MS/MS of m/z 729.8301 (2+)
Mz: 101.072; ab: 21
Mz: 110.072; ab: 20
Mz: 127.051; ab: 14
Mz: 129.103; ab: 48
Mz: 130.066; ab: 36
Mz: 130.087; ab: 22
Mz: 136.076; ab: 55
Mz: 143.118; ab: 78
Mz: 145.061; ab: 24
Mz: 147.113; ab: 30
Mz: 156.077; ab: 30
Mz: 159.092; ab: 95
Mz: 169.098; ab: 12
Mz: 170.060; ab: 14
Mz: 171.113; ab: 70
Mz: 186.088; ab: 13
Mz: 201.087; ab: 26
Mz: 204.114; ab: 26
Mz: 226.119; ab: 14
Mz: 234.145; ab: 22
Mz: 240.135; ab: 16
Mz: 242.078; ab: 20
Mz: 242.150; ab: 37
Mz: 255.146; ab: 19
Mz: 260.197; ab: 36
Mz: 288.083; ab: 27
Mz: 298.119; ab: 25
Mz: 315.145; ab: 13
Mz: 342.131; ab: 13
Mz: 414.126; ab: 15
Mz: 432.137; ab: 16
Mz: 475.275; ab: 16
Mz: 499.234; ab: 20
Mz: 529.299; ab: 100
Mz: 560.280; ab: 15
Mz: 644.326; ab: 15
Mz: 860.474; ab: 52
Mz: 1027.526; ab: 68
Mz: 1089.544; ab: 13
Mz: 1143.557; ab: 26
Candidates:
* GSDGDPGAC[+71.0371]VPGDLK (confidence 35%)
* another sequence or form (confidence 65%)
Precursor neutral mass: 1457.646 Da
Marked peaks:
  147.113 y1
  260.197 y2
  529.299 y5
  1027.526 y10
  145.061 b2
  432.137 b5
  129.103 y1-H2O
  130.087 y1-NH3
  127.051 b2-H2O
  242.078 b3-H2O
  414.126 b5-H2O
  226.119 internal PGA
  288.083 internal DGD
  499.234 internal PGAC[+71.0371]V

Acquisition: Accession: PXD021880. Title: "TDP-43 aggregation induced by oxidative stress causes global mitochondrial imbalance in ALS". The sample derives from Mus musculus. Protease: trypsin. MS instrument: Q Exactive HF. Note that fragments of known charge are reported as if singly charged.